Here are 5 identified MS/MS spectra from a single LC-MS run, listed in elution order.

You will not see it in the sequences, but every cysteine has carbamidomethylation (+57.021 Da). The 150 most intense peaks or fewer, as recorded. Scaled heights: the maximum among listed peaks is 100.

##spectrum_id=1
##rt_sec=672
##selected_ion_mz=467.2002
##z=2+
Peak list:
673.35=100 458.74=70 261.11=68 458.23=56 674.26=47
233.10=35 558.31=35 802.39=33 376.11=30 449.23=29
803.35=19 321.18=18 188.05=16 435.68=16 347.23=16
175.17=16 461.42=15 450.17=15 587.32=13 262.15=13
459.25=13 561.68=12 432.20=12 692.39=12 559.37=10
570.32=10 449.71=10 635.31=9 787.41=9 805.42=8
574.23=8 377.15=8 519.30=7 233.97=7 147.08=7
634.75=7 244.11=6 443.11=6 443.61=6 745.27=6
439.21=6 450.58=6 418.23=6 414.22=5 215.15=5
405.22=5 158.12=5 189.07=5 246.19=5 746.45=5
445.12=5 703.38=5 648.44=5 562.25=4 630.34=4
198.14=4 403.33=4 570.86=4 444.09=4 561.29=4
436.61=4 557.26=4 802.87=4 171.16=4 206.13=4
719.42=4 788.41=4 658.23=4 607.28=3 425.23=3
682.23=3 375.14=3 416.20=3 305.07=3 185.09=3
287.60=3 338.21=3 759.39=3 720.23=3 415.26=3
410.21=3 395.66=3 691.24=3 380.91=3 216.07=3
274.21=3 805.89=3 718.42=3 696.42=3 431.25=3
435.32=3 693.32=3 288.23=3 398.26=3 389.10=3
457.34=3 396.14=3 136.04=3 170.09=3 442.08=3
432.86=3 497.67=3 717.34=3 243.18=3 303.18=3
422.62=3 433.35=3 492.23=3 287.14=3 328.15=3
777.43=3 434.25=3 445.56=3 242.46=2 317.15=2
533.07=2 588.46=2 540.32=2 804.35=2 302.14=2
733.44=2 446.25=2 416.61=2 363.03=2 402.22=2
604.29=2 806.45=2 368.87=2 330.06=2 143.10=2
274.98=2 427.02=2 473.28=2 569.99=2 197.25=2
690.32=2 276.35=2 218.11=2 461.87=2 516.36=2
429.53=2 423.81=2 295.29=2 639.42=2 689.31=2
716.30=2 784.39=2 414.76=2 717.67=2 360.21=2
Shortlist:
1. MEDPNAEK | 99%
Annotated peaks: 233.10 -> a2+; 261.11 -> b2+; 347.23 -> y3+; 376.11 -> b3+; 377.15 -> b3+ isotope; 458.23 -> parent-H2O++; 473.28 -> b4+; 540.32 -> y5-H2O+; 558.31 -> y5+; 559.37 -> y5+ isotope; 587.32 -> b5+; 588.46 -> b5+ isotope; 658.23 -> b6+; 673.35 -> y6+; 674.26 -> y6+ isotope; 784.39 -> y7-H2O+; 787.41 -> b7+; 788.41 -> b7+ isotope; 802.39 -> y7+

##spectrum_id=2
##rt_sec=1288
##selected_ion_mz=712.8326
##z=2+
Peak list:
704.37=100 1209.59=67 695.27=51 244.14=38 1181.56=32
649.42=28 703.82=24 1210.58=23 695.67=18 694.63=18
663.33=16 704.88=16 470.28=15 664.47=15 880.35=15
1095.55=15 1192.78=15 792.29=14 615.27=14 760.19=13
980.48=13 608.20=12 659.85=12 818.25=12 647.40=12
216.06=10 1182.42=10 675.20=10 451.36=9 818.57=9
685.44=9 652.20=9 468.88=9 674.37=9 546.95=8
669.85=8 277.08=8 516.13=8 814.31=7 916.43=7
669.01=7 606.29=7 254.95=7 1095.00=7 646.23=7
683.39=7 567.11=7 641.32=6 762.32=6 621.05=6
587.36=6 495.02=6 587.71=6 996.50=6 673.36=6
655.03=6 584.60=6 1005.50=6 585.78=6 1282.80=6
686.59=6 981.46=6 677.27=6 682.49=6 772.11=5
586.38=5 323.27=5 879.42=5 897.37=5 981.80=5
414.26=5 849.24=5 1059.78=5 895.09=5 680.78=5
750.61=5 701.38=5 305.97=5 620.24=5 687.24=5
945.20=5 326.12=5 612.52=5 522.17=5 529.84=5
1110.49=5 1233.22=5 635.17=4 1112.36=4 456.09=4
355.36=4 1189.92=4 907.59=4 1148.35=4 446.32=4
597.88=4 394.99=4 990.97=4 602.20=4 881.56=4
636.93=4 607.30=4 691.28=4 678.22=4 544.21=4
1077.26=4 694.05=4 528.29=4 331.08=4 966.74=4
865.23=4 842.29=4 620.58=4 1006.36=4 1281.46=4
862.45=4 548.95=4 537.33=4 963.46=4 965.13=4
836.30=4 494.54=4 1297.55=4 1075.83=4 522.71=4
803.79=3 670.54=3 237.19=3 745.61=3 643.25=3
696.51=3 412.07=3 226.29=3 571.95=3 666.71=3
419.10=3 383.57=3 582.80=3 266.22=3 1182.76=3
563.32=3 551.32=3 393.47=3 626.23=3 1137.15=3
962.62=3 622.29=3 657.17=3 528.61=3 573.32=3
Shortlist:
1. SKDNTSESFNAPK | 99%
Annotated peaks: 216.06 -> b2+; 244.14 -> y2+; 331.08 -> b3+; 528.29 -> b5-H2O+; 615.27 -> b6-H2O+; 663.33 -> y6+; 703.82 -> parent-H2O++; 762.32 -> b7+; 792.29 -> y7+; 879.42 -> y8+; 963.46 -> y9-NH3+; 980.48 -> y9+; 981.46 -> y9+ isotope; 996.50 -> b9+; 1110.49 -> b10+; 1181.56 -> b11+; 1182.42 -> b11+ isotope; 1209.59 -> y11+; 1210.58 -> y11+ isotope

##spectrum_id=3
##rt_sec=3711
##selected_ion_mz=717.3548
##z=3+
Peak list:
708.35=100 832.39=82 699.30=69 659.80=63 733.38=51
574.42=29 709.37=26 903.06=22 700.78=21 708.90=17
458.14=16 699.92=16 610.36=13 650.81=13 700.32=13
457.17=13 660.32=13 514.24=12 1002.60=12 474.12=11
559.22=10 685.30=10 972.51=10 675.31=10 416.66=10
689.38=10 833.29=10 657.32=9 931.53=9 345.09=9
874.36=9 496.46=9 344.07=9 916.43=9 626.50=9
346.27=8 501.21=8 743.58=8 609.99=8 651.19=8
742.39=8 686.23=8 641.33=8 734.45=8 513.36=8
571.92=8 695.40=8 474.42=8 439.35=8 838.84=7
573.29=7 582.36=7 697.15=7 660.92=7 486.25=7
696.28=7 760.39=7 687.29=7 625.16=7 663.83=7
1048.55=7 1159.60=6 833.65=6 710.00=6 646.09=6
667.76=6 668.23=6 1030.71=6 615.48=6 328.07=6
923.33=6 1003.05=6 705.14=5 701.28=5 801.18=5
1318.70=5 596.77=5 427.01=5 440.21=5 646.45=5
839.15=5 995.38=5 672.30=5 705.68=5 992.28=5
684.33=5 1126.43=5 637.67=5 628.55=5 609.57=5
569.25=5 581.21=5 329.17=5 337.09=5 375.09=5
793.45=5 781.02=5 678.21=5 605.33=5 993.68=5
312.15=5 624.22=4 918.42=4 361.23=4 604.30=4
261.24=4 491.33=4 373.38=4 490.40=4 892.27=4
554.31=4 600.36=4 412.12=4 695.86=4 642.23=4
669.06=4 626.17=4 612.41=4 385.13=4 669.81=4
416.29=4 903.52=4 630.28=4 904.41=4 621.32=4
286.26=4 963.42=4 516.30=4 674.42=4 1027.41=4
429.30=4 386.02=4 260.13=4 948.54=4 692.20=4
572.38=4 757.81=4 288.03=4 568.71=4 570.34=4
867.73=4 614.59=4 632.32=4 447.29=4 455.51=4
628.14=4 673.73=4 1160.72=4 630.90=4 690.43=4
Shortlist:
1. ENHPSVEVVGGNVVCVQQAK | 99%
Annotated peaks: 416.66 -> y7++; 457.17 -> y4-NH3+; 474.12 -> y4+; 496.46 -> b9++; 573.29 -> y5+; 610.36 -> b12++; 650.81 -> b13-H2O++; 659.80 -> b13++; 733.38 -> y6+; 734.45 -> y6+ isotope; 832.39 -> y7+; 833.29 -> y7+ isotope; 874.36 -> b8-H2O+; 903.06 -> b17++; 931.53 -> y8+; 1048.55 -> b10+; 1159.60 -> y11+; 1160.72 -> y11+ isotope; 1318.70 -> b13+

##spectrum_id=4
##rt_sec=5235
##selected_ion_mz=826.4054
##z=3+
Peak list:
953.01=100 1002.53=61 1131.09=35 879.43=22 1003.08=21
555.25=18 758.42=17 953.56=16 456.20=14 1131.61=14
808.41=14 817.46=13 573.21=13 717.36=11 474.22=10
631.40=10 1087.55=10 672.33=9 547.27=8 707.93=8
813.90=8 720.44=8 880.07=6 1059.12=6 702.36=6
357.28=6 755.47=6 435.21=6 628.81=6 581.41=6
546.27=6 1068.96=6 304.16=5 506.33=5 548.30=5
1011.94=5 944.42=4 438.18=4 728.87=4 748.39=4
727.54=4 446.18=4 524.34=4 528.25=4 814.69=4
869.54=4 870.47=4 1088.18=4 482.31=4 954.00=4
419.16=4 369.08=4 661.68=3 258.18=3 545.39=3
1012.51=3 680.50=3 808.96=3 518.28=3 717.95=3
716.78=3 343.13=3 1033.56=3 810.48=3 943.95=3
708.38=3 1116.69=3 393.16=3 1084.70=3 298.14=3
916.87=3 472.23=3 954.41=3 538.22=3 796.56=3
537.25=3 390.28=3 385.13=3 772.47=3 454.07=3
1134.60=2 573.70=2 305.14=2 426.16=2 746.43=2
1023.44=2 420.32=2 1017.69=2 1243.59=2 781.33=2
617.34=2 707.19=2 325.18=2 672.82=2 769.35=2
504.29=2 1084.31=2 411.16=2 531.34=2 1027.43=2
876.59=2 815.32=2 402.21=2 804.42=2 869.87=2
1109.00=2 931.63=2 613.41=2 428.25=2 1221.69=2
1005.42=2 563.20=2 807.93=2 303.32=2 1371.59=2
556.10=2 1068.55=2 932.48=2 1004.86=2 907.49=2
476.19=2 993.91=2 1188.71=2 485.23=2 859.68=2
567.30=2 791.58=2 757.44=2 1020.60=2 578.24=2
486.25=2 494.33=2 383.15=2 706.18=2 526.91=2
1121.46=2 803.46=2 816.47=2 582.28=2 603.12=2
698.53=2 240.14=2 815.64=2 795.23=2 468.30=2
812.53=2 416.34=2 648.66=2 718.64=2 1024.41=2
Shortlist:
1. TDSGLVFLETASGDGASPGPTDKVR | 99%
Annotated peaks: 304.16 -> b3+; 402.21 -> y3+; 456.20 -> b5-H2O+; 474.22 -> b5+; 555.25 -> b6-H2O+; 556.10 -> b6-H2O+ isotope; 573.21 -> b6+; 672.33 -> y14++; 720.44 -> b7+; 758.42 -> y16++; 772.47 -> y7+; 869.54 -> y8+; 879.43 -> y18++; 953.01 -> y19++; 1002.53 -> y20++; 1084.70 -> y11+; 1087.55 -> y22++; 1131.09 -> y23++; 1134.60 -> b11+; 1221.69 -> b12+

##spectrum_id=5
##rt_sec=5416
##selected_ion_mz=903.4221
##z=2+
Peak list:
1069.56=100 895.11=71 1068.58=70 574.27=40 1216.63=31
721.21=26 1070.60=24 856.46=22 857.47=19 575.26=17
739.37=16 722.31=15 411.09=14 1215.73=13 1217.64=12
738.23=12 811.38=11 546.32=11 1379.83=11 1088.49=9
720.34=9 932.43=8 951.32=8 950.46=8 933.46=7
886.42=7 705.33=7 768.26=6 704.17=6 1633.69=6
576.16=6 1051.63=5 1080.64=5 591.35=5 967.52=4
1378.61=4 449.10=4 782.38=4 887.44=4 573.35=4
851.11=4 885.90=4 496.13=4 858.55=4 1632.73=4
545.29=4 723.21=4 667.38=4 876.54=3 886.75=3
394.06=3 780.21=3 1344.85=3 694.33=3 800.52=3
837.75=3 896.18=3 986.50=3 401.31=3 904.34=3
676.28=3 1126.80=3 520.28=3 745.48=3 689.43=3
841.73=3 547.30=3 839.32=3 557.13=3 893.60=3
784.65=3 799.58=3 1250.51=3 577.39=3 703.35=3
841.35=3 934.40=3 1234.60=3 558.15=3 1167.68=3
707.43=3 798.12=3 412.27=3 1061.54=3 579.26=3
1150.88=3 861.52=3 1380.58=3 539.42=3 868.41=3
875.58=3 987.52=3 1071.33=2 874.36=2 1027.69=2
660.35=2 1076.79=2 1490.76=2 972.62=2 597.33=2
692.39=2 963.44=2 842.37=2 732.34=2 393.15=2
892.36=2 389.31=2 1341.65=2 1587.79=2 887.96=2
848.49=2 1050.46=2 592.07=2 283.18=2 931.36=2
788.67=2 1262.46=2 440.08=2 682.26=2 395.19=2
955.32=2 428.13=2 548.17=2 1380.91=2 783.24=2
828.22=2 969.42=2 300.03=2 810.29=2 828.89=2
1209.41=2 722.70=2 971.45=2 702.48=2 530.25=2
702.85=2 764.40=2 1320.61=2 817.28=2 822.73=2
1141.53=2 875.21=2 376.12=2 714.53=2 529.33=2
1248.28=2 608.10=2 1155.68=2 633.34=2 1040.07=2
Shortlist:
1. QGNQYFPDGPEGDLLR | 99%
Annotated peaks: 283.18 -> b3-NH3+; 401.31 -> y3+; 411.09 -> b4-NH3+; 412.27 -> b4-NH3+ isotope; 428.13 -> b4+; 574.27 -> b5-NH3+; 575.26 -> b5-NH3+ isotope; 591.35 -> b5+; 702.48 -> y6+; 720.34 -> b6-H2O+; 721.21 -> b6-NH3+; 722.31 -> b6-NH3+ isotope; 738.23 -> b6+; 799.58 -> y7+; 811.38 -> y14++; 856.46 -> y8+; 932.43 -> b8-H2O+; 950.46 -> b8+; 1068.58 -> y10+; 1215.73 -> y11+; 1216.63 -> b11-NH3+; 1217.64 -> b11-NH3+ isotope; 1378.61 -> y12+

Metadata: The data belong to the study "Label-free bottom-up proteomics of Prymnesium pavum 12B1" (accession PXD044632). The material is from Prymnesium parvum. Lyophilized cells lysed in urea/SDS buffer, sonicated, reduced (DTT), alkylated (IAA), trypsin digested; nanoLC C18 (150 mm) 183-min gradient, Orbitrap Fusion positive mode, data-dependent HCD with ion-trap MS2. The sample: strain: 12B1; material: lyophilized cell pellet; extract: tryptic peptides (urea/SDS lysate). The digesting enzyme was trypsin. Mass spectrometer Orbitrap Fusion, fragmentation CID. Fragments were measured at unit resolution, so match them within 0.5 m/z.